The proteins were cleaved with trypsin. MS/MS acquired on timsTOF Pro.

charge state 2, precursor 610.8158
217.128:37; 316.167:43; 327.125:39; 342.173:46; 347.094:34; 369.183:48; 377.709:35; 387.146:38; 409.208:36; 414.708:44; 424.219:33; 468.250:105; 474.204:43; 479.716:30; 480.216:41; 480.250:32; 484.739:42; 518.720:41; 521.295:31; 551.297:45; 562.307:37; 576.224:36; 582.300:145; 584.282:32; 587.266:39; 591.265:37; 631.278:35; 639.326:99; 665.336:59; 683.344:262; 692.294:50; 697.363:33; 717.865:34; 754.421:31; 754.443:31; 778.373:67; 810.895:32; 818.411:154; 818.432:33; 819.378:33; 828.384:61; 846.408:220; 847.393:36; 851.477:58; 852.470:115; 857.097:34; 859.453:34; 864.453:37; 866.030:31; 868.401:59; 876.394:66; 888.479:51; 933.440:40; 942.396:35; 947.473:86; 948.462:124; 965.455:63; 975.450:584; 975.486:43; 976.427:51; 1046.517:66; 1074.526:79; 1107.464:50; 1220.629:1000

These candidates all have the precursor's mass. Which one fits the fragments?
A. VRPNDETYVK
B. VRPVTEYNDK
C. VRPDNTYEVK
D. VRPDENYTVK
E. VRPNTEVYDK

The answer is C.

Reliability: very high
Interpreted peaks: 342.173 is b6²⁺, 414.708 is b7-H2O²⁺, 468.250 is b4, 479.716 is b8-NH3²⁺, 582.300 is b5, 639.326 is y5, 665.336 is b6-H2O, 683.344 is b6, 818.411 is a7, 828.384 is b7-H2O, 846.408 is b7, 868.401 is y7, 965.455 is y8, 975.450 is b8, 1046.517 is a9, 1074.526 is b9, 1220.629 is precursor